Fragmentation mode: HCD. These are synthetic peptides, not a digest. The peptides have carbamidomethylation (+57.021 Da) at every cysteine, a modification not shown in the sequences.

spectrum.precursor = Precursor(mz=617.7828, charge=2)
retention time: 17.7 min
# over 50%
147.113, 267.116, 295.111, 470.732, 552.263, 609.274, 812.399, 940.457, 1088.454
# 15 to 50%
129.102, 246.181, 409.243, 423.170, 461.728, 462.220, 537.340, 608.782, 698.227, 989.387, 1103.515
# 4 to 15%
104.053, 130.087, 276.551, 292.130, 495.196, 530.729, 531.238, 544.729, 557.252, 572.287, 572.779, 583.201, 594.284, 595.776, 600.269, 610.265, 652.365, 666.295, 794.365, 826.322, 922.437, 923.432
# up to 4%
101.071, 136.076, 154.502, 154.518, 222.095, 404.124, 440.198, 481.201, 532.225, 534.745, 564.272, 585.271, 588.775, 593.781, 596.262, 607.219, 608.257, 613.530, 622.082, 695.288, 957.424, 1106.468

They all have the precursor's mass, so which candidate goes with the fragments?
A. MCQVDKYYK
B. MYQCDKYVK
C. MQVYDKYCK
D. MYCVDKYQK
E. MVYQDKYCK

B fits best. b and y ions that find a matching peak: 5 for A, 19 for B, 5 for C, 8 for D and 5 for E.

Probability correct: 99%
Fragment matches: 101.071 is imm(Q), 104.053 is imm(M), 129.102 is y(1)-H2O, 130.087 is y(1)-NH3, 136.076 is imm(Y), 147.113 is y(1), 246.181 is y(2), 267.116 is a(2), 292.130 is int YQ, 295.111 is b(2), 404.124 is int QCD, 409.243 is y(3), 423.170 is b(3), 461.728 is y(7)-H2O(2+), 462.220 is y(7)-NH3(2+), 470.732 is y(7)(2+), 495.196 is b(7)(2+), 537.340 is y(4), 544.729 is b(8)(2+), 552.263 is y(8)(2+), 583.201 is b(4), 608.782 is precursor-H2O(2+), 609.274 is precursor-NH3(2+), 652.365 is y(5), 698.227 is b(5), 812.399 is y(6), 826.322 is b(6), 922.437 is y(7)-H2O, 923.432 is y(7)-NH3, 940.457 is y(7), 989.387 is b(7), 1088.454 is b(8), 1103.515 is y(8)